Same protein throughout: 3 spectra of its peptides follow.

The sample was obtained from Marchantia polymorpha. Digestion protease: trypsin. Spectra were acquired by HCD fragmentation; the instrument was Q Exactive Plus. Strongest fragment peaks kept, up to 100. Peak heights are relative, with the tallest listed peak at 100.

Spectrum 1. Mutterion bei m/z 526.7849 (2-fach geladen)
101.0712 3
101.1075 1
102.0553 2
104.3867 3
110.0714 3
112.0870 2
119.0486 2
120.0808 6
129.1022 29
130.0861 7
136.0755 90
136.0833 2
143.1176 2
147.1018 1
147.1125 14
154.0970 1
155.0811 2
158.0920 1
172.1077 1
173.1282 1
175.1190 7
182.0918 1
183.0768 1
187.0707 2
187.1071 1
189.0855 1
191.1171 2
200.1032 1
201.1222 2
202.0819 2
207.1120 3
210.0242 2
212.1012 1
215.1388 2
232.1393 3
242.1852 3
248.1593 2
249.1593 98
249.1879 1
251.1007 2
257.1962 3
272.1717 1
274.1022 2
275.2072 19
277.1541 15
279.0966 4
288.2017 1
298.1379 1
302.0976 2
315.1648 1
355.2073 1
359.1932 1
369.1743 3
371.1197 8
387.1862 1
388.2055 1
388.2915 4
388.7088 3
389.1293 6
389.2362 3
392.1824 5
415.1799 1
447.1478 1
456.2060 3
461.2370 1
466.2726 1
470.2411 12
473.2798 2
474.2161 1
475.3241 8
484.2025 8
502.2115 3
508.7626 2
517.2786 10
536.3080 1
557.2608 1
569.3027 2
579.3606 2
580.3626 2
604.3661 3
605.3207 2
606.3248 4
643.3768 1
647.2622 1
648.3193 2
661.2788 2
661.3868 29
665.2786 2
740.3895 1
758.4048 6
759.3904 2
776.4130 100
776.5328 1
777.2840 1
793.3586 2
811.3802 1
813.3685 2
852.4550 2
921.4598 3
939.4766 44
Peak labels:
147.11	y1
275.21	y2
388.29	y3
475.32	y4
604.37	y5
661.39	y6
776.41	y7
388.71	y7^2+
939.48	y8
470.24	y8^2+
277.15	b2
392.18	b3
665.28	b6
129.10	y1-H2O
130.09	y1-NH3
257.20	y2-H2O
643.38	y6-H2O
758.40	y7-H2O
759.39	y7-NH3
921.46	y8-H2O
461.24	y8-H2O^2+
647.26	b6-H2O
249.16	a2
173.13	int SI-CO
187.07	int GE
201.12	int SI
242.19	int IK
251.10	int YD-CO
274.10	int GES
279.10	int YD
302.10	int DGE
387.19	int GESI
389.13	int DGES
101.11	Imm-K
102.06	Imm-E
136.08	Imm-Y
Potential peptides: {"LYDGESIKK": 0.99}

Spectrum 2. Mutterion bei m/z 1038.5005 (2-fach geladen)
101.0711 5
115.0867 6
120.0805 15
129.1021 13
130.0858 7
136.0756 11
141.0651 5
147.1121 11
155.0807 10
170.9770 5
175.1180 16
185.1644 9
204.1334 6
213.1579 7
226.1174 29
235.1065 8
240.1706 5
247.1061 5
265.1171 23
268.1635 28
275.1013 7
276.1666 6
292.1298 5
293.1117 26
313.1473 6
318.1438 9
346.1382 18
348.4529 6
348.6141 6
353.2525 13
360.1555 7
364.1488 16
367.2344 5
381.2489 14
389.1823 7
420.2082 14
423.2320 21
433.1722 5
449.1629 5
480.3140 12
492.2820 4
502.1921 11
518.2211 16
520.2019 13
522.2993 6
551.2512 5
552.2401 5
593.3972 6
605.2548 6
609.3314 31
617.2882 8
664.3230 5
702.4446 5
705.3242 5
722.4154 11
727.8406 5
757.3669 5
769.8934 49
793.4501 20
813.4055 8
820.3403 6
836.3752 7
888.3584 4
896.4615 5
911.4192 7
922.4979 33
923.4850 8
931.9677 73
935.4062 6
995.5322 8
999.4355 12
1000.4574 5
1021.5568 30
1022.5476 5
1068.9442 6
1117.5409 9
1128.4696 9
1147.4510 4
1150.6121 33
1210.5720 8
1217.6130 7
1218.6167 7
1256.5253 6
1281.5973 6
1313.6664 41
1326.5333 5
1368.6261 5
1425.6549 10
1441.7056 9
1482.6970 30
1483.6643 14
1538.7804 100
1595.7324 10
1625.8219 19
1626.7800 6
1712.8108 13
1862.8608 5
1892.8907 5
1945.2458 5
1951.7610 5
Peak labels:
175.12	y1
276.17	y2
423.23	y3
522.30	y4
609.33	y5
722.42	y6
793.45	y7
922.50	y8
1021.56	y9
1150.61	y10
1313.67	y11
1441.71	y12
1538.78	y13
769.89	y13^2+
1625.82	y14
813.41	y14^2+
293.11	b2
364.15	b3
275.10	b2-H2O
346.14	b3-H2O
433.17	b4-H2O
520.20	b5-H2O
265.12	a2
226.12	int PQ
235.11	int YA
292.13	int QY
313.15	int SPQ
389.18	int PQY
518.22	int PQYE
617.29	int PQYEV
101.07	Imm-Q
120.08	Imm-F
136.08	Imm-Y
Potential peptides: {"EYASSPQYEVEALSVFTR": 0.99}

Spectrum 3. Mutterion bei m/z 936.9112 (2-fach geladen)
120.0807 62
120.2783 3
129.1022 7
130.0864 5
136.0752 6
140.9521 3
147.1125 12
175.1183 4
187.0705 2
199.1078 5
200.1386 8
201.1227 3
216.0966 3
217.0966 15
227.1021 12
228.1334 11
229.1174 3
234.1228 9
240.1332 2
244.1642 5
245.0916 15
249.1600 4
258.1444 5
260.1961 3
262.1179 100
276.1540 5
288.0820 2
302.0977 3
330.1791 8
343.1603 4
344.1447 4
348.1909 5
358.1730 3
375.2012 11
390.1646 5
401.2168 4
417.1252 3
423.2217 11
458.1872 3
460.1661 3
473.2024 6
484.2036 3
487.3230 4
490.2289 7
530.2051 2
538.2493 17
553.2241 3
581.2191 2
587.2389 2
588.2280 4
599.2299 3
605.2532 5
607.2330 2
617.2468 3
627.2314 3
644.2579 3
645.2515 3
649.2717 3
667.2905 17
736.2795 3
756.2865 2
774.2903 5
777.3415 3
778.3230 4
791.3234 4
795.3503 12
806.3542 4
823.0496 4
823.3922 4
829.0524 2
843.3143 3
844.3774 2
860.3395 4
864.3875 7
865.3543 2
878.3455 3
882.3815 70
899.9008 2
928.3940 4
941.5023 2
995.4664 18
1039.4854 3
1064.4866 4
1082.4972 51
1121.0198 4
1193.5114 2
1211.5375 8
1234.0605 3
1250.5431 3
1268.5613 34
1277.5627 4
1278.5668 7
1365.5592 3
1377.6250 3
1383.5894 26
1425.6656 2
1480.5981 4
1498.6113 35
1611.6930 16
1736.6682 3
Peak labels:
147.11	y1
276.15	y2
423.22	y3
538.25	y4
667.29	y5
795.35	y6
882.38	y7
995.47	y8
1082.50	y9
1211.54	y10
1268.56	y11
1383.59	y12
1498.61	y13
1611.69	y14
806.35	y14^2+
262.12	b2
375.20	b3
490.23	b4
605.25	b5
791.32	b7
878.35	b8
129.10	y1-H2O
130.09	y1-NH3
258.14	y2-H2O
777.34	y6-H2O
778.32	y6-NH3
865.35	y7-NH3
1064.49	y9-H2O
1250.54	y11-H2O
1480.60	y13-H2O
245.09	b2-NH3
358.17	b3-NH3
473.20	b4-NH3
587.24	b5-H2O
588.23	b5-NH3
645.25	b6-NH3
774.29	b7-NH3
860.34	b8-H2O
234.12	a2
928.39	p-NH3^2+
187.07	int GE
200.14	int NL-CO
201.12	int SI
216.10	int SQ
228.13	int NL
229.12	int LD
288.08	int DDG
302.10	int DGE
343.16	int NLD
344.14	int LDD
417.13	int DDGE
458.19	int NLDD
460.17	int SQED
120.08	Imm-F
Potential peptides: {"FNLDDGESISQEDFEK": 0.99}

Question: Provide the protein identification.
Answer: EF-hand domain-containing protein (AXG93_4461s1300, A0A176WRB5).

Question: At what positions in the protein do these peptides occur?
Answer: EYASSPQYEVEALSVFTR (121-138), LYDGESIKK (225-233), FNLDDGESISQEDFEK (298-313).

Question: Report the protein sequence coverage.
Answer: 43/341 residues (13%).